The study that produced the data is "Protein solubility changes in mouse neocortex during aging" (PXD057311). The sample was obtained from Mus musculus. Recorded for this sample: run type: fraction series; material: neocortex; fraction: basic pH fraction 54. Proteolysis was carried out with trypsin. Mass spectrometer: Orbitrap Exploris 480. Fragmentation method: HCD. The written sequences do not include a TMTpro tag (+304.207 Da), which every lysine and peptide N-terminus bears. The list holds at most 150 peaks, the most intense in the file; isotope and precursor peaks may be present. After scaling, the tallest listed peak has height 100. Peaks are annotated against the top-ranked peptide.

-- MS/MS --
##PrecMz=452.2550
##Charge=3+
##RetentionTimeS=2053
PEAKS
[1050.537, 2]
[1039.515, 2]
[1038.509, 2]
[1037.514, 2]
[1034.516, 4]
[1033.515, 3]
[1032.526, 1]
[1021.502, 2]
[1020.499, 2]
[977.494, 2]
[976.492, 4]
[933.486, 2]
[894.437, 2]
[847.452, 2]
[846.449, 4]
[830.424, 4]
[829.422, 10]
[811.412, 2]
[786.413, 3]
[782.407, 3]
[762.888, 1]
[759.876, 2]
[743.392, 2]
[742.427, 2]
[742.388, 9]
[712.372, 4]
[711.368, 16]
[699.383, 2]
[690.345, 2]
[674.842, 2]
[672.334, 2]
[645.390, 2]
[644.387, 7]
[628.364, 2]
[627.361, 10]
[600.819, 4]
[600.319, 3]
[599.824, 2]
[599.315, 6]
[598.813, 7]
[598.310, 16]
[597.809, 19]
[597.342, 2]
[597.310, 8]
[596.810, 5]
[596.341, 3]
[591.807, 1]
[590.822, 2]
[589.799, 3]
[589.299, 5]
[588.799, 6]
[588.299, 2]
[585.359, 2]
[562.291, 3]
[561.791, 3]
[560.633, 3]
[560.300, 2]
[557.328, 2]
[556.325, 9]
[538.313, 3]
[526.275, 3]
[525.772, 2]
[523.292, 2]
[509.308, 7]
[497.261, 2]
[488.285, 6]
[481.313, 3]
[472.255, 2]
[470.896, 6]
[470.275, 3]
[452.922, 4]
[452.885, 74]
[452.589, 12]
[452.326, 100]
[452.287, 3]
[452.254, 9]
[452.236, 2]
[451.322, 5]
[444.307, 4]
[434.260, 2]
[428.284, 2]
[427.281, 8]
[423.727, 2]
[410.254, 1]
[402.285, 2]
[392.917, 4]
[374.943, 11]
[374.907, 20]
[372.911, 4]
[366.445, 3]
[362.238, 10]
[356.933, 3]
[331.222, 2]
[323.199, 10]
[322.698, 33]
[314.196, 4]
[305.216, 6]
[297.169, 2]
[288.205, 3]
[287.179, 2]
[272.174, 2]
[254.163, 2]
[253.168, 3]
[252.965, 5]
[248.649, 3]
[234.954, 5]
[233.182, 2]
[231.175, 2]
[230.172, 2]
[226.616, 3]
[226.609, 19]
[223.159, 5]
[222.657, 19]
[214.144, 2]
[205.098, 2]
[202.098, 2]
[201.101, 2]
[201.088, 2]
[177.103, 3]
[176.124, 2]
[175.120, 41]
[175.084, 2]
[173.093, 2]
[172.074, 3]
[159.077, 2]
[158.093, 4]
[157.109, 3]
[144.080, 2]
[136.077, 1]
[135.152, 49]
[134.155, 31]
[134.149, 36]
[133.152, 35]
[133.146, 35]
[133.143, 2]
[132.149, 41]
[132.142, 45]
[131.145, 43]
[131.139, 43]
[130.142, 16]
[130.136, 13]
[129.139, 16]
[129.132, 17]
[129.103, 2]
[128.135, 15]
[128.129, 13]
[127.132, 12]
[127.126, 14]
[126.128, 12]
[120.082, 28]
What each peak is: 175.120 [y1 +R], 331.222 [y2 +R], 444.307 [y3 +I], 222.657 [y3²⁺], 287.179 [y4²⁺ +E], 644.387 [y5 +A], 322.698 [y5²⁺], 846.449 [y7 +SD], 423.727 [y7²⁺], 497.261 [y8²⁺ +F], 362.238 [b1 +G], 509.308 [b2 +F], 596.341 [b3 +S], 711.368 [b4 +D], 782.407 [b5 +A], 590.822 [b8²⁺ +EIR], 157.109 [y1-H2O], 158.093 [y1-NH3], 314.196 [y2-NH3], 427.281 [y3-NH3], 214.144 [y3-NH3²⁺], 556.325 [y4-NH3], 627.361 [y5-NH3], 742.388 [y6-NH3], 829.422 [y7-NH3], 976.492 [y8-NH3], 481.313 [a2], 452.254 [precursor³⁺], 173.093 [int AE-CO], 201.088 [int AE], 470.275 [int AEIR], 120.082 [imm. F], 305.216 [intact tag], 126.128 [reporter ion], 127.126 [reporter ion], 127.132 [reporter ion], 128.129 [reporter ion], 128.135 [reporter ion], 129.132 [reporter ion], 129.139 [reporter ion], 130.136 [reporter ion], 130.142 [reporter ion], 131.139 [reporter ion], 131.145 [reporter ion], 132.142 [reporter ion], 132.149 [reporter ion], 133.143 [reporter ion], 133.146 [reporter ion], 133.152 [reporter ion], 134.149 [reporter ion], 134.155 [reporter ion], 135.152 [reporter ion], 176.124 [y1 13C], 223.159 [y3²⁺ 13C], 323.199 [y5²⁺ 13C], 428.284 [y3-NH3 13C], 452.589 [precursor³⁺ 13C], 452.922 [precursor³⁺ 13C2], 557.328 [y4-NH3 13C], 597.342 [b3 13C], 628.364 [y5-NH3 13C], 645.390 [y5 13C], 712.372 [b4 13C], 743.392 [y6-NH3 13C], 830.424 [y7-NH3 13C], 847.452 [y7 13C], 977.494 [y8-NH3 13C]
Peptide matches:
1. GFSDAEIRR - 99%
PTMs: only the fixed ones; Elemental formula: C52[13C]7H96N16[15N]2O18; Error: +7.8 ppm; Share of listed intensity explained: 63%; Bond coverage: 8 of 8; From protein: Chromodomain-helicase-DNA-binding protein 1 (Chd1, P40201); Residues: 1123-1131; Protein's organism: Mus musculus; Precursor neutral mass: 1353.743 Da